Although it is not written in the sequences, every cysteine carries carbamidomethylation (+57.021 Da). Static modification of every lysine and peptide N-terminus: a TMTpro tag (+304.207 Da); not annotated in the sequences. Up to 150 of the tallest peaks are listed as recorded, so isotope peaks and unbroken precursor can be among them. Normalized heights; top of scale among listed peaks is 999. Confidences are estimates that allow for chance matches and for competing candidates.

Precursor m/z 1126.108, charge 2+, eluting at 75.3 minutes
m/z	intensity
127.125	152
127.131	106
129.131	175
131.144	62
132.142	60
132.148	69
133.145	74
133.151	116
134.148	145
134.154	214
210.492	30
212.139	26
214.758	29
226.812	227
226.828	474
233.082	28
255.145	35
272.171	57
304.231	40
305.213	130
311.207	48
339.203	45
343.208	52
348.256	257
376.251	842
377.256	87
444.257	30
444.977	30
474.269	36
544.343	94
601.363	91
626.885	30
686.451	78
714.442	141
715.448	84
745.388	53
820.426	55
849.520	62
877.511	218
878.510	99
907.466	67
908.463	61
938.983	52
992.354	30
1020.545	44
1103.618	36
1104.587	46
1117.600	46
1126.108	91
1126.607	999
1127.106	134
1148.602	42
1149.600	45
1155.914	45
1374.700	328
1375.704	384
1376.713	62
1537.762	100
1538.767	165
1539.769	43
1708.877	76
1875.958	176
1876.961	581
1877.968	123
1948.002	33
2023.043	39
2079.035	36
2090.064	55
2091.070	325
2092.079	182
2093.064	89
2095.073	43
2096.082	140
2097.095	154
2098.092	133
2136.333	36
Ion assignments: 272.171 y2 +PR; 343.208 y3 +A; 444.257 y4 +T; 820.426 y8; 907.466 y9 +S; 1020.545 y10 +L; 1148.602 y11 +Q; 1374.700 y13 +PE; 1537.762 y14 +Y; 1875.958 y18; 376.251 b1 +A; 544.343 b3 +PA; 601.363 b4 +G; 714.442 b5 +L; 877.511 b6 +Y; 255.145 y2-NH3; 348.256 a1; 686.451 a5; 849.520 a6; 1117.600 precursor-NH3 2+; 1126.108 precursor 2+; 339.203 int PAGL; 305.213 whole tag; 127.125 tag reporter; 127.131 tag reporter; 129.131 tag reporter; 131.144 tag reporter; 132.142 tag reporter; 132.148 tag reporter; 133.145 tag reporter; 133.151 tag reporter; 134.148 tag reporter; 134.154 tag reporter; 377.256 b1 isotope; 715.448 b5 isotope; 878.510 b6 isotope; 908.463 y9 isotope; 1149.600 y11 isotope; 1375.704 y13 isotope; 1376.713 y13 2nd isotope; 1538.767 y14 isotope; 1539.769 y14 2nd isotope
Putative peptide: APAGLYPEQLSGTAFTAPR 99%
Elemental formula: C96[13C]7H160N24[15N]2O30
Matched intensity: 54%
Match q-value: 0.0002
Taxon: Bdellovibrio bacteriovorus
Order not fixed by the main ion series: P2-A3, P7-E8, G12-F15, P18-R19

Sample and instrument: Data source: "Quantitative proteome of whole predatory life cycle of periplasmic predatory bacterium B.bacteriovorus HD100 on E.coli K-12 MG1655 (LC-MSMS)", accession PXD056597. Sample from Bdellovibrio bacteriovorus HD100. The sample: strain: HD100 and K-12 MG1655; material: cell pellet; genotype: wild type; medium: Ca/HEPES buffer. Digestion: trypsin. Acquisition instrument: Orbitrap Fusion Lumos.